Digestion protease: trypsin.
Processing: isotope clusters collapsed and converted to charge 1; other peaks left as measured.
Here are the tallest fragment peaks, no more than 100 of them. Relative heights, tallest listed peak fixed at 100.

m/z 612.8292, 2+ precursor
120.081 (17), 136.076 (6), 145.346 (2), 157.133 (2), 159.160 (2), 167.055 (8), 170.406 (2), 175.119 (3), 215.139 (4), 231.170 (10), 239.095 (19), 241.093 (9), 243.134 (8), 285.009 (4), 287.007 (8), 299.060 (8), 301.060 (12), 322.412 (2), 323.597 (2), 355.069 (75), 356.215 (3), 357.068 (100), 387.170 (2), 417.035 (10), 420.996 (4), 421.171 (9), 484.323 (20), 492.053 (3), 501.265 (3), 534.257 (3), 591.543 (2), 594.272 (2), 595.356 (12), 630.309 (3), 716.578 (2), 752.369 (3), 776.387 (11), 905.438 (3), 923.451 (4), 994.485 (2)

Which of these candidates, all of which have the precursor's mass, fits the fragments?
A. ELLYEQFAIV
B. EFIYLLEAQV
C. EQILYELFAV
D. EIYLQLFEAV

Option A: ELLYEQFAIV. Matched fragment ions of the b and y series: 6 for A, 0 for B, 1 for C and 1 for D.

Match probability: 0.99
Peaks accounted for: y2 231.170 | b2 243.134 | b3 356.215 | b6 776.387 | b7 923.451 | b8 994.485 | b4-18 501.265 | b5-18 630.309 | b7-18 905.438 | a2 215.139 | imm F 120.081 | imm Y 136.076